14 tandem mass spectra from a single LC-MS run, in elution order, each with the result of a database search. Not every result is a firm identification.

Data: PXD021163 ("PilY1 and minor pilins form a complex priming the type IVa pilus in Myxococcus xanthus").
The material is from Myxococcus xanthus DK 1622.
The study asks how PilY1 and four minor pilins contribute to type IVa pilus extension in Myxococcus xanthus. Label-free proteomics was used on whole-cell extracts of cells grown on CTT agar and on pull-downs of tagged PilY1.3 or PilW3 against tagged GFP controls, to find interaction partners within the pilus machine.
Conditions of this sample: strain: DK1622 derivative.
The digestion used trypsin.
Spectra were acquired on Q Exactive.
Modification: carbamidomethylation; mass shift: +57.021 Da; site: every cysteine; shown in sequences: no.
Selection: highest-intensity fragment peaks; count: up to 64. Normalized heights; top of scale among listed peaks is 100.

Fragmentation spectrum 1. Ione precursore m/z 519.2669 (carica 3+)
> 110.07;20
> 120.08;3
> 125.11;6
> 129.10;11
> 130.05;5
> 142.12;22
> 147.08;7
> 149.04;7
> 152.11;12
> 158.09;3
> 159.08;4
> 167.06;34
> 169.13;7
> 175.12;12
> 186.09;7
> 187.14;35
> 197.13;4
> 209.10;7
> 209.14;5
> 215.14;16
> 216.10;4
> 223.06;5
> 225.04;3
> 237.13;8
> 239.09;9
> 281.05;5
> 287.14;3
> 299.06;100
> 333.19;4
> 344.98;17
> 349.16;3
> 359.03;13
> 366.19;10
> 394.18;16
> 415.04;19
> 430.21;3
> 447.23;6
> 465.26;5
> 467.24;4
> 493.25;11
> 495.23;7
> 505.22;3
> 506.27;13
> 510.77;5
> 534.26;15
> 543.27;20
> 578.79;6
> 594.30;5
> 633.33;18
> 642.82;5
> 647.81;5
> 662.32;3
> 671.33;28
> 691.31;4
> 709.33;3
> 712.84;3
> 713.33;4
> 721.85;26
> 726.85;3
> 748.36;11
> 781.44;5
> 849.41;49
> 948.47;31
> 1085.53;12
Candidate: LTGGAAHVTDVSNASR
Certainty: 0.99
Modifications: none
Molecular formula: C63H106N22O24
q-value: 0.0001
Protein's organism: Myxococcus xanthus
What each peak is: H immonium (110.07) | y(1)-NH3 (158.09) | TG internal (159.08) | y(1) (175.12) | NA internal (186.09) | a(2) (187.14) | b(2)-H2O (197.13) | AH internal (209.10) | HV-CO internal (209.14) | b(2) (215.14) | TGG internal (216.10) | HV internal (237.13) | TGGA internal (287.14) | y(3) (333.19) | y(4)-NH3 (430.21) | y(4) (447.23) | y(5) (534.26) | y(10)^2 (543.27) | y(11)^2 (578.79) | y(6) (633.33) | y(13)^2 (642.82) | y(14)-H2O^2 (662.32) | y(14)^2 (671.33) | y(15)-H2O^2 (712.84) | y(15)-NH3^2 (713.33) | y(15)^2 (721.85) | y(7) (748.36) | y(8) (849.41) | y(9) (948.47) | y(10) (1085.53)

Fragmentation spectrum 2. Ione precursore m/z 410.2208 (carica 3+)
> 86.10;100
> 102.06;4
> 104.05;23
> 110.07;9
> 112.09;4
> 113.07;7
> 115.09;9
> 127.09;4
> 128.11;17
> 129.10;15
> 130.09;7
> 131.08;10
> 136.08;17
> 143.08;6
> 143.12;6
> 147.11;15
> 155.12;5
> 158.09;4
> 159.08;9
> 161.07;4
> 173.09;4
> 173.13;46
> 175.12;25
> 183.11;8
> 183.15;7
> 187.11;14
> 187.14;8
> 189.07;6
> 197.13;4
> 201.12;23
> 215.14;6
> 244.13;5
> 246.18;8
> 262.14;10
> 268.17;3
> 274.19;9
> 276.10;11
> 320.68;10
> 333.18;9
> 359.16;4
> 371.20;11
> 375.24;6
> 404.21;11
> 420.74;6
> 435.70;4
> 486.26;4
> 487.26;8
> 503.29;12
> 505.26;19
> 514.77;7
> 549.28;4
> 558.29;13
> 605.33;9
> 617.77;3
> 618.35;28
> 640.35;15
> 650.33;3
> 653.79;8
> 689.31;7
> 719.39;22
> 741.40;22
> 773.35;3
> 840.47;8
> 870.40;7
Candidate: LSGMVTHQTVR
Certainty: 0.99
Modifications: none
Molecular formula: C51H89N17O16S
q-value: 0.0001
Protein's organism: Myxococcus xanthus
What each peak is: L/I immonium (86.10) | M immonium (104.05) | H immonium (110.07) | R-NH3 immonium (112.09) | y(1)-NH3 (158.09) | GM-CO internal (161.07) | a(2) (173.13) | y(1) (175.12) | b(2)-H2O (183.11) | GM internal (189.07) | b(2) (201.12) | y(2) (274.19) | SGM internal (276.10) | y(5)^2 (320.68) | y(6)^2 (371.20) | y(3) (375.24) | precursor-H2O^3 (404.21) | y(7)^2 (420.74) | y(8)^2 (486.26) | y(4) (503.29) | y(9)^2 (514.77) | y(10)-H2O^2 (549.28) | y(10)^2 (558.29) | y(5) (640.35) | y(6) (741.40) | y(7) (840.47)

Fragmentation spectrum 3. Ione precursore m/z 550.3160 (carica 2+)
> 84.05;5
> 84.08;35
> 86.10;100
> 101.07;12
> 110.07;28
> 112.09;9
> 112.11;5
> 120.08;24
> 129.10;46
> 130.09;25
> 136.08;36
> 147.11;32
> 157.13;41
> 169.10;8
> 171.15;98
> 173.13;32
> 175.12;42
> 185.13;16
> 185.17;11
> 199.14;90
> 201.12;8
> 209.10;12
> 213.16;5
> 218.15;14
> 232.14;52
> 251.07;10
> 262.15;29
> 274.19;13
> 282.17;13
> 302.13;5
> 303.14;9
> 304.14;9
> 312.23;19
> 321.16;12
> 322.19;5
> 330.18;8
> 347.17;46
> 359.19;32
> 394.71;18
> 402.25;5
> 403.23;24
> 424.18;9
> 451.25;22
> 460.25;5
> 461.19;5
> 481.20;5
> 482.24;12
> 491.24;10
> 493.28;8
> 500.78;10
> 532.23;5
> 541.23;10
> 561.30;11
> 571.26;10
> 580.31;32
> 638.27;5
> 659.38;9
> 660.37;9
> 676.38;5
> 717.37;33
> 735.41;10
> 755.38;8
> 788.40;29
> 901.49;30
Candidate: VVLAHSGAFAK
Certainty: 0.99
Modifications: none
Molecular formula: C51H82N14O13
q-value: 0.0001
Protein's organism: Myxococcus xanthus
What each peak is: K-NH3 immonium (84.08) | L/I immonium (86.10) | H immonium (110.07) | F immonium (120.08) | y(1)-H2O (129.10) | y(1)-NH3 (130.09) | y(1) (147.11) | LA-CO internal (157.13) | a(2) (171.15) | LA internal (185.13) | VL-CO internal (185.17) | b(2) (199.14) | y(2)-NH3 (201.12) | AH internal (209.10) | VL internal (213.16) | y(2) (218.15) | b(3) (312.23) | LAH internal (322.19) | y(7)^2 (359.19) | y(8)^2 (394.71) | y(9)^2 (451.25) | y(5) (493.28) | y(10)^2 (500.78) | y(6) (580.31) | y(7) (717.37) | b(8) (735.41) | y(8) (788.40) | y(9) (901.49)

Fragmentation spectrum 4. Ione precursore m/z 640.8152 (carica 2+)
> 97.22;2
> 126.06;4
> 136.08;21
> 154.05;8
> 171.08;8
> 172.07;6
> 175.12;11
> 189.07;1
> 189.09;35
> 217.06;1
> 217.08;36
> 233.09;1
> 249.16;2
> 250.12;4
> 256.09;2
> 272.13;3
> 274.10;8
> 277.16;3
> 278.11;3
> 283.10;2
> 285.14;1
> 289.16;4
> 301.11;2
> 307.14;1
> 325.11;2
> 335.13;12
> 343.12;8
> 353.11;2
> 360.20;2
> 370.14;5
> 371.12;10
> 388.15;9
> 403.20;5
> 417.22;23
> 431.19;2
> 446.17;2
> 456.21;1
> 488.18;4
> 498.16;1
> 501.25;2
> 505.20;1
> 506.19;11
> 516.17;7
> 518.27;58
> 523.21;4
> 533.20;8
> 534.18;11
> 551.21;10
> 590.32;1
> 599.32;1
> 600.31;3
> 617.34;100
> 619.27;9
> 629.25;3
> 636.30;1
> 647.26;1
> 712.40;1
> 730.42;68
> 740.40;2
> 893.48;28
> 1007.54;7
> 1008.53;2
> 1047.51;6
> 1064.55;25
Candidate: SEGNYIVTGANR
Certainty: 0.99
Modifications: none
Molecular formula: C53H85N17O20
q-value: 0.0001
Protein's organism: Myxococcus xanthus
What each peak is: Y immonium (136.08) | GN internal (172.07) | y(1) (175.12) | a(2) (189.09) | b(2) (217.08) | YI-CO internal (249.16) | NY-CO internal (250.12) | b(3)-H2O (256.09) | y(2)-NH3 (272.13) | b(3) (274.10) | YI internal (277.16) | NY internal (278.11) | EGN-H2O internal (283.10) | y(2) (289.16) | EGN internal (301.11) | GNY internal (335.13) | y(3) (360.20) | b(4)-H2O (370.14) | b(4)-NH3 (371.12) | b(4) (388.15) | y(4) (417.22) | y(5)-NH3 (501.25) | y(5) (518.27) | a(5) (523.21) | b(5)-H2O (533.20) | b(5)-NH3 (534.18) | b(5) (551.21) | y(6)-H2O (599.32) | y(6)-NH3 (600.31) | y(6) (617.34) | b(6)-NH3 (647.26) | y(7)-H2O (712.40) | y(7) (730.42) | y(8) (893.48) | y(10) (1064.55)

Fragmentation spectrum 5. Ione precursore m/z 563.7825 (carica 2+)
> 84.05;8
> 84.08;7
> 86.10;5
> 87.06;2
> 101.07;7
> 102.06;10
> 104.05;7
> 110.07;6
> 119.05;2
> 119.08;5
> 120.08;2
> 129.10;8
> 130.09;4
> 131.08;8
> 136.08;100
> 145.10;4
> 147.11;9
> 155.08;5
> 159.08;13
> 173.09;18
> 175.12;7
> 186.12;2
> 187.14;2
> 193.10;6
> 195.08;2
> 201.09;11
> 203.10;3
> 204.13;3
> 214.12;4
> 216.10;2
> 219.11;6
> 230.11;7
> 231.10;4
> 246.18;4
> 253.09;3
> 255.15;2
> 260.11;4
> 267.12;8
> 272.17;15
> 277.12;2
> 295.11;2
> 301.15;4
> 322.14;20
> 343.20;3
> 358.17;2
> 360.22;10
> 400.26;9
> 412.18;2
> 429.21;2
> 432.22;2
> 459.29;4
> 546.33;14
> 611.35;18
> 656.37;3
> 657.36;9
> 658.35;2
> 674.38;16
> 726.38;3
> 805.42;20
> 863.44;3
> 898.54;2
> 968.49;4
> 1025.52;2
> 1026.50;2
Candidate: TGYMQSVNVK
Certainty: 0.99
Modifications: none
Molecular formula: C48H79N13O16S
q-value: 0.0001
Protein's organism: Myxococcus xanthus
What each peak is: Q-NH3 immonium (84.05) | K-NH3 immonium (84.08) | N immonium (87.06) | Q immonium (101.07) | M immonium (104.05) | y(1)-H2O (129.10) | y(1)-NH3 (130.09) | a(2) (131.08) | Y immonium (136.08) | y(1) (147.11) | b(2) (159.08) | VN-CO internal (186.12) | VN internal (214.12) | QS internal (216.10) | y(2) (246.18) | MQ internal (260.11) | YM-CO internal (267.12) | YM internal (295.11) | SVN internal (301.15) | b(3) (322.14) | y(3)-NH3 (343.20) | y(3) (360.22) | QSVN internal (429.21) | y(4) (459.29) | y(5) (546.33) | y(6)-H2O (656.37) | y(6)-NH3 (657.36) | y(6) (674.38) | y(7) (805.42) | y(8) (968.49) | y(9) (1025.52)

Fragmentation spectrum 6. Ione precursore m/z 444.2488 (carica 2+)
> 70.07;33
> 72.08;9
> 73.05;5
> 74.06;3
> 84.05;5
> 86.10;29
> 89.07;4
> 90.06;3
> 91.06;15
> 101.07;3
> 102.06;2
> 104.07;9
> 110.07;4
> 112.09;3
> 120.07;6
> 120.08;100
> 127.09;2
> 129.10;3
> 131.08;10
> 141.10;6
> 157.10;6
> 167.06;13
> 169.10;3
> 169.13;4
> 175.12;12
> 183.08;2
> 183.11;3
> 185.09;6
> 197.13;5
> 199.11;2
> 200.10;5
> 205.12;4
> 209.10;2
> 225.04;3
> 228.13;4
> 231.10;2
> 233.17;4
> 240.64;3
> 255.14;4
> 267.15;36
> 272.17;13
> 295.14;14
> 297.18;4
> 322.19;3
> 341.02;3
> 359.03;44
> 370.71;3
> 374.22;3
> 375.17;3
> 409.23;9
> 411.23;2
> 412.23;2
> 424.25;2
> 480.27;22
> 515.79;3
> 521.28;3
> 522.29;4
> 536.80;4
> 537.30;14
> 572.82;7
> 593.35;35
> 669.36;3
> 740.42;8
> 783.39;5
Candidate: FFLAHPR
Certainty: 0.99
Modifications: none
Molecular formula: C44H62N12O8
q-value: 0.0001
What each peak is: P immonium (70.07) | L/I immonium (86.10) | H immonium (110.07) | R-NH3 immonium (112.09) | F immonium (120.08) | y(1) (175.12) | AH internal (209.10) | y(4)^2 (240.64) | y(2)-NH3 (255.14) | a(2) (267.15) | y(2) (272.17) | b(2) (295.14) | y(5)^2 (297.18) | LAH internal (322.19) | y(6)^2 (370.71) | y(3) (409.23) | y(4) (480.27) | y(5) (593.35) | y(6) (740.42)

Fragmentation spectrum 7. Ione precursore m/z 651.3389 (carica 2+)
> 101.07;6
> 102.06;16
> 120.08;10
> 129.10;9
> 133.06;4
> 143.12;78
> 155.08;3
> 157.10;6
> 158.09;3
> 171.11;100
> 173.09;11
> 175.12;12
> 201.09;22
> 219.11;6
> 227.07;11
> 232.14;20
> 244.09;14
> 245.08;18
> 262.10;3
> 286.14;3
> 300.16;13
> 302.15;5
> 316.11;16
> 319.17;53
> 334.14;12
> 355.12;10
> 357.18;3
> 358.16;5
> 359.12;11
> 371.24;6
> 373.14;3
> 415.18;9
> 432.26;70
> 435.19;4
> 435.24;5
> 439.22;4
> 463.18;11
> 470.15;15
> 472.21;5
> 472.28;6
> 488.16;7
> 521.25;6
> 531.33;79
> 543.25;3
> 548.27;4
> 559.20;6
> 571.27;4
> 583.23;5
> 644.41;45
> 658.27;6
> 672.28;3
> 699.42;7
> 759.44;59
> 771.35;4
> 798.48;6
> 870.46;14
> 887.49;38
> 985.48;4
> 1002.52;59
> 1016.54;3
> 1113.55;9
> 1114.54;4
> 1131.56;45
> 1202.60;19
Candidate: VAEDQDIVLSGR
Certainty: 0.99
Modifications: none
Molecular formula: C54H92N16O21
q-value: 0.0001
Protein's organism: Myxococcus xanthus
What each peak is: Q immonium (101.07) | E immonium (102.06) | a(2) (143.12) | y(1)-NH3 (158.09) | b(2) (171.11) | AE-CO internal (173.09) | y(1) (175.12) | AE internal (201.09) | ED-H2O internal (227.07) | y(2) (232.14) | DQ internal (244.09) | ED internal (245.08) | b(3) (300.16) | y(3)-NH3 (302.15) | AED internal (316.11) | y(3) (319.17) | EDQ-H2O internal (355.12) | QDI internal (357.18) | DQD internal (359.12) | EDQ internal (373.14) | b(4) (415.18) | y(4) (432.26) | y(8)-H2O^2 (435.24) | EDQD internal (488.16) | y(5) (531.33) | b(5) (543.25) | y(6) (644.41) | b(6) (658.27) | y(7) (759.44) | b(7) (771.35) | y(8)-NH3 (870.46) | y(8) (887.49) | y(9) (1002.52) | y(10)-H2O (1113.55) | y(10)-NH3 (1114.54) | y(10) (1131.56) | y(11) (1202.60)

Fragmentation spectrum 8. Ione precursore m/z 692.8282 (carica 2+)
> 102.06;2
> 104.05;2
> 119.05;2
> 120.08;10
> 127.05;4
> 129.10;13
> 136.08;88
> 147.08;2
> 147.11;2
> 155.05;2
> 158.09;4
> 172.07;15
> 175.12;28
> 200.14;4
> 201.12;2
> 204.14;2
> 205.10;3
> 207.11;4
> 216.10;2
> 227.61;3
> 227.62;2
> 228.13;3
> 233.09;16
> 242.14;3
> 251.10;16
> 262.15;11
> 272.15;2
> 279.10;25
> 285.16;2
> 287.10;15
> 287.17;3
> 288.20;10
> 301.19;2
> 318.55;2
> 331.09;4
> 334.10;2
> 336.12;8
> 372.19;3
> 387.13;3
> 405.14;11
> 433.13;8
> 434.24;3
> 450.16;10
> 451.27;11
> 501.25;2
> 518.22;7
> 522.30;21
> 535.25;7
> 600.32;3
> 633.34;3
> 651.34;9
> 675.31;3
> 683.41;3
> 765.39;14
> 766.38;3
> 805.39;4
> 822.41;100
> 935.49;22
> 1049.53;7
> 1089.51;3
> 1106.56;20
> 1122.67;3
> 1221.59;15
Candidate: YDGNLGNEAYLR
Certainty: 0.99
Modifications: none
Molecular formula: C60H89N17O21
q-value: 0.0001
Protein's organism: Myxococcus xanthus
What each peak is: E immonium (102.06) | Y immonium (136.08) | y(1)-NH3 (158.09) | GN internal (172.07) | y(1) (175.12) | NL-CO internal (200.14) | NL internal (228.13) | a(2) (251.10) | b(2) (279.10) | GNL internal (285.16) | DGN internal (287.10) | y(2) (288.20) | b(3) (336.12) | b(4)-NH3 (433.13) | y(3)-NH3 (434.24) | b(4) (450.16) | y(3) (451.27) | y(4) (522.30) | y(5)-H2O (633.34) | y(5) (651.34) | y(6) (765.39) | y(7)-NH3 (805.39) | y(7) (822.41) | y(8) (935.49) | y(9) (1049.53) | y(10) (1106.56) | y(11) (1221.59)

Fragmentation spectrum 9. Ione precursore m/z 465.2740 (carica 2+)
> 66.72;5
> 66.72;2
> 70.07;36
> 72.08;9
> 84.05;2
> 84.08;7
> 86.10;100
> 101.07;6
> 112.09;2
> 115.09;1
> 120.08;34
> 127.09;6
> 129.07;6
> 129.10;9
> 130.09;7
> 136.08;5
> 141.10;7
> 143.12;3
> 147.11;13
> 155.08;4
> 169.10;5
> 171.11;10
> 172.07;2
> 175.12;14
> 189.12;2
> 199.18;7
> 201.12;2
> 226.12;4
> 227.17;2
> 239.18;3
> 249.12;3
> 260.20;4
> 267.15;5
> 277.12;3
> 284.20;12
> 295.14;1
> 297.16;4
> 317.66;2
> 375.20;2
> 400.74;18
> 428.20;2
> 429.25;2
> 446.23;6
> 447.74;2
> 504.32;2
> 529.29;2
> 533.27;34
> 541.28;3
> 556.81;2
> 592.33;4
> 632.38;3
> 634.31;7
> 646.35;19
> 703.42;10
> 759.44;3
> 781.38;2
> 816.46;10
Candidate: LGLISAAER
Certainty: 0.99
Modifications: none
Molecular formula: C40H72N12O13
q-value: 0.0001
Protein's organism: Myxococcus xanthus
What each peak is: E-H2O immonium (84.05) | L/I immonium (86.10) | R-NH3 immonium (112.09) | a(2) (143.12) | b(2) (171.11) | y(1) (175.12) | LI-CO internal (199.18) | IS internal (201.12) | LI internal (227.17) | b(3) (284.20) | y(3) (375.20) | y(4) (446.23) | y(5) (533.27) | y(6) (646.35) | y(7) (759.44) | y(8) (816.46)

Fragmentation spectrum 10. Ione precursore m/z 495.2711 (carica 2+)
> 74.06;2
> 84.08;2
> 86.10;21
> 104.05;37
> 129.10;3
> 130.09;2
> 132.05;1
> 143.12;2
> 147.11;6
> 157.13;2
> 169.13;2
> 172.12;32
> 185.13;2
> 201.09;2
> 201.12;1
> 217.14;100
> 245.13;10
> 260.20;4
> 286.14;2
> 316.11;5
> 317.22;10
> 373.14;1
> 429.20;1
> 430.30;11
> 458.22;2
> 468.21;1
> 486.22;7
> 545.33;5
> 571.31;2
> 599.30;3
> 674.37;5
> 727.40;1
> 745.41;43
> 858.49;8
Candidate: MIAEDLGIK
Certainty: 0.99
Modifications: none
Molecular formula: C43H76N10O14S
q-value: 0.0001
Protein's organism: Myxococcus xanthus
What each peak is: K-NH3 immonium (84.08) | L/I immonium (86.10) | M immonium (104.05) | y(1)-H2O (129.10) | y(1)-NH3 (130.09) | y(1) (147.11) | IA-CO internal (157.13) | IA internal (185.13) | AE internal (201.09) | a(2) (217.14) | b(2) (245.13) | y(2) (260.20) | DLG internal (286.14) | AED internal (316.11) | y(3) (317.22) | IAED internal (429.20) | y(4) (430.30) | y(5) (545.33) | y(6) (674.37) | y(7)-H2O (727.40) | y(7) (745.41) | y(8) (858.49)

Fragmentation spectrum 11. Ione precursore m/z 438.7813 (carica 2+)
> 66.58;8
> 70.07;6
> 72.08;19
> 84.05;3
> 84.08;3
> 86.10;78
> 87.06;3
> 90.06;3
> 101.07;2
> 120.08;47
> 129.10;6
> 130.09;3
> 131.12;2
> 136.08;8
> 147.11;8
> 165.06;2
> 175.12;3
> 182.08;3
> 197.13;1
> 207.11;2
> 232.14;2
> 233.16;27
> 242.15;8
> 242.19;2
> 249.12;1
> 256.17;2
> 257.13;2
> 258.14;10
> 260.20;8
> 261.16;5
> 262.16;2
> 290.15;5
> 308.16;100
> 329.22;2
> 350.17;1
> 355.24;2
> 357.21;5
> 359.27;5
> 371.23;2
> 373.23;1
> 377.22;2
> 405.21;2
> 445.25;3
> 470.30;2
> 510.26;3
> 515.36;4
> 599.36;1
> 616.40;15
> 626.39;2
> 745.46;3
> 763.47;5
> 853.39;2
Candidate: LFTGVVLK
Certainty: 0.99
Modifications: none
Molecular formula: C43H73N9O10
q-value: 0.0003
Protein's organism: Myxococcus xanthus
What each peak is: V immonium (72.08) | K-NH3 immonium (84.08) | L/I immonium (86.10) | F immonium (120.08) | y(1)-H2O (129.10) | y(1)-NH3 (130.09) | y(1) (147.11) | a(2) (233.16) | y(2)-H2O (242.19) | FT internal (249.12) | GVV internal (256.17) | TGV internal (258.14) | y(2) (260.20) | b(2) (261.16) | TGVV internal (357.21) | y(3) (359.27) | y(7)-H2O^2 (373.23) | FTGV internal (405.21) | y(5) (515.36) | b(6)-H2O (599.36) | y(6) (616.40) | y(7)-H2O (745.46) | y(7) (763.47)

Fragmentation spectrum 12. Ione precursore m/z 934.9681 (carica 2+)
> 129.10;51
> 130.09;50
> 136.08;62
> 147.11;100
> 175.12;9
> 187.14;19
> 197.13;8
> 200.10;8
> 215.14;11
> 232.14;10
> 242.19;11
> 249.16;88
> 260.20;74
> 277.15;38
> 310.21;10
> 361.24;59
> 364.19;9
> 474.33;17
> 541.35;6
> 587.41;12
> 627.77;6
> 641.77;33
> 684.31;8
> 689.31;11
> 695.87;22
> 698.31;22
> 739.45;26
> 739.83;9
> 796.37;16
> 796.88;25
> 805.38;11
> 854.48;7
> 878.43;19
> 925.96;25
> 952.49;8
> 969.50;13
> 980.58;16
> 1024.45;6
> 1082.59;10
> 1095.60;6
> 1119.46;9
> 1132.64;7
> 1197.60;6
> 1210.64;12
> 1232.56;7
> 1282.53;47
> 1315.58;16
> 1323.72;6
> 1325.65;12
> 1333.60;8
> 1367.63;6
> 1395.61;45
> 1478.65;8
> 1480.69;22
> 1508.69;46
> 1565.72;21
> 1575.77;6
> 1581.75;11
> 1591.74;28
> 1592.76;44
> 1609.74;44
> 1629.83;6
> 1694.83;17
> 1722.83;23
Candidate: IYSDEEMREELLTIK
Certainty: 0.50
Alternatives: IYSDEEMREELITIK, 0.50
These differ only by I and L, which have the same mass.
What each peak is for the first candidate: y(1)-H2O (129.10) | y(1)-NH3 (130.09) | Y immonium (136.08) | y(1) (147.11) | LT-CO internal (187.14) | LT-H2O internal (197.13) | LT internal (215.14) | y(2)-H2O (242.19) | a(2) (249.16) | y(2) (260.20) | b(2) (277.15) | y(3) (361.24) | b(3) (364.19) | y(4) (474.33) | y(5) (587.41) | b(10)^2 (641.77) | b(11)-H2O^2 (689.31) | y(11)^2 (695.87) | b(11)^2 (698.31) | b(13)-H2O^2 (796.37) | b(13)^2 (805.38) | y(14)^2 (878.43) | precursor-H2O^2 (925.96) | b(8) (1024.45) | y(9) (1132.64) | b(10) (1282.53) | b(11) (1395.61) | a(12) (1480.69) | b(12) (1508.69) | y(13)-NH3 (1575.77) | a(13) (1581.75) | b(13)-H2O (1591.74) | b(13) (1609.74) | a(14) (1694.83) | b(14) (1722.83)

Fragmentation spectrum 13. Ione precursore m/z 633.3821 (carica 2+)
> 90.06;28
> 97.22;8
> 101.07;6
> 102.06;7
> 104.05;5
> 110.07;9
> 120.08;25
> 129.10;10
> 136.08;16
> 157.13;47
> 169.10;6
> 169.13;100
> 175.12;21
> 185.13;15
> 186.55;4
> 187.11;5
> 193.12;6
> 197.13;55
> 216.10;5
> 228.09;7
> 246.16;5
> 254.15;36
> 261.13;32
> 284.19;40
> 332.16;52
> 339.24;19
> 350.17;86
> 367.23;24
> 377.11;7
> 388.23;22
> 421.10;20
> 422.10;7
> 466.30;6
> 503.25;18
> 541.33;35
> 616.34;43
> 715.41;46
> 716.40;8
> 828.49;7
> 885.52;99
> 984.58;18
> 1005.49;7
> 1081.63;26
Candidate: ALPVGLVIDVGGR
Certainty: 0.99
Modifications: none
Molecular formula: C57H100N16O16
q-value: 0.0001
Protein's organism: Myxococcus xanthus
What each peak is: a(2) (157.13) | y(1) (175.12) | b(2) (185.13) | PVG internal (254.15) | LPVG internal (367.23) | y(4) (388.23) | PVGLV internal (466.30) | y(5) (503.25) | y(11)^2 (541.33) | y(6) (616.34) | y(7) (715.41) | y(8) (828.49) | y(9) (885.52) | y(10) (984.58) | y(11) (1081.63)

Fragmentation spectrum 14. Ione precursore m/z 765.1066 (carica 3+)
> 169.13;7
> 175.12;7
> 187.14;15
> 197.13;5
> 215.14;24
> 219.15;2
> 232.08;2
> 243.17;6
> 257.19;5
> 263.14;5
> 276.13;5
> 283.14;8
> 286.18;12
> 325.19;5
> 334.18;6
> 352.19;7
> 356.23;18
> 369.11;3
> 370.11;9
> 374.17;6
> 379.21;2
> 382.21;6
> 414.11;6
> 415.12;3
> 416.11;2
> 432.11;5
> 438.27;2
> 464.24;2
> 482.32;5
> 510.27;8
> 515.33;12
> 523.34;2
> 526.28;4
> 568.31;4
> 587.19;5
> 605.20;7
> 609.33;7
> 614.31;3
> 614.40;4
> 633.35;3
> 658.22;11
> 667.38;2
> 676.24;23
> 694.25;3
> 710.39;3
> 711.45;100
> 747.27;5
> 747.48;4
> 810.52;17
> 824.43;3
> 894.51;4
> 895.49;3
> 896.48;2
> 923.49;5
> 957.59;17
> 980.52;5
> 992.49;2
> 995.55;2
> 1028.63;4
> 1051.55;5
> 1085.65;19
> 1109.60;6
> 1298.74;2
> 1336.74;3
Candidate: TLAPGQVQVTGGVGAFVPVGALVR
Certainty: 0.99
Modifications: none
Molecular formula: C104H173N29O29
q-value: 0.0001
Protein's organism: Myxococcus xanthus
What each peak is: y(1) (175.12) | a(2) (187.14) | b(2)-H2O (197.13) | b(2) (215.14) | GAF internal (276.13) | PGQ internal (283.14) | b(3) (286.18) | PVGA internal (325.19) | y(7)^2 (356.23) | PGQV internal (382.21) | PVGAL internal (438.27) | PGQVQ internal (510.27) | y(5) (515.33) | b(6) (568.31) | PGQVQV internal (609.33) | y(6) (614.40) | b(7) (667.38) | y(7) (711.45) | y(8) (810.52) | b(9) (894.51) | y(9) (957.59) | b(10) (995.55) | y(10) (1028.63) | y(11) (1085.65) | b(12) (1109.60)